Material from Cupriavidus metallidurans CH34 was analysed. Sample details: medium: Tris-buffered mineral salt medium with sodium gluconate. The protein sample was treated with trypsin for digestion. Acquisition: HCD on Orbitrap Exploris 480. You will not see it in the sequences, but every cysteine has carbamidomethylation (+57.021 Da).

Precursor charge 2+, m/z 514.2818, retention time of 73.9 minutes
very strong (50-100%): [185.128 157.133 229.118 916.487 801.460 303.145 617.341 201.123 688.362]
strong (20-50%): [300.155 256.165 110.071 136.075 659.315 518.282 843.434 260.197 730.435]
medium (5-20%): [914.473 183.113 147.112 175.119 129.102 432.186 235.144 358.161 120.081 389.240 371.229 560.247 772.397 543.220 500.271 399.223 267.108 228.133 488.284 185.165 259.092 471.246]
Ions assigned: 303.15 -> y2, 432.19 -> y3, 560.25 -> y4, 659.32 -> y5, 772.40 -> y6, 843.43 -> y7, 914.47 -> y8, 185.13 -> b2, 256.17 -> b3, 543.22 -> y4-NH3, 157.13 -> a2, 110.07 -> imm H, 120.08 -> imm F
Putative peptide: IAALVQEHF
Conf.: 99%
Molecular formula: C48H74N12O13
Calculated mass: 1026.5498 Da
Intensity explained: 38%
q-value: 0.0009
From protein: S-adenosylmethionine synthase (metK, Q1LS34)
Organism: Cupriavidus metallidurans
Precursor neutral mass: 1026.549 Da
Specificity: one end was not made by the enzyme
Residues whose order the peaks leave open: H8-F9